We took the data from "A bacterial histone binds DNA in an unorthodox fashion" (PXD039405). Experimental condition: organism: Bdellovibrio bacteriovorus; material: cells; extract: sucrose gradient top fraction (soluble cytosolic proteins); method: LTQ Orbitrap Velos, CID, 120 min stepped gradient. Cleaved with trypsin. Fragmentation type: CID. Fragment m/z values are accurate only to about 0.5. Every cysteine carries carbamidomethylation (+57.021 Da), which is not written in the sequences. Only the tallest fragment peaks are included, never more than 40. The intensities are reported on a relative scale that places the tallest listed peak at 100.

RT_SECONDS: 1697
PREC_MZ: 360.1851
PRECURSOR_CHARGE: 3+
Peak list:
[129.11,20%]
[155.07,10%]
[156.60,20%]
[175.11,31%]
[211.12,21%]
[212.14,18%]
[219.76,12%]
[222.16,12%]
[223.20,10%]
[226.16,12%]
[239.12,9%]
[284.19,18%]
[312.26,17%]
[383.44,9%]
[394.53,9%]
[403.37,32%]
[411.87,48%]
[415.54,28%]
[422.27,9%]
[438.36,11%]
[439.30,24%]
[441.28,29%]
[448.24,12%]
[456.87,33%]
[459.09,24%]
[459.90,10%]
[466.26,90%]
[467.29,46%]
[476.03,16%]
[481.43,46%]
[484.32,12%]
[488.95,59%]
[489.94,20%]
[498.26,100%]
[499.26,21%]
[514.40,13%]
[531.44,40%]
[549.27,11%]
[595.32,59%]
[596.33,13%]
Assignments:
ion	m/z
y1	175.11
y2	312.26
y2^2	156.60
y3	441.28
y4	498.26
y5	595.32
y7^2	411.87
y8^2	476.03
b4	484.32
b2-18	239.12
y4 M+1	499.26
y5 M+1	596.33
Proposed sequence: QQNLPGEHR, high
Modified residues: none
Precursor error: +1.8 ppm
Intensity explained: 36%
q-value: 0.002
Protein: PNPLA domain-containing protein (B9G79_00310, A0A1Z3N3R1)
Taxon: Bdellovibrio bacteriovorus
Stretches of unproven order: N3-L4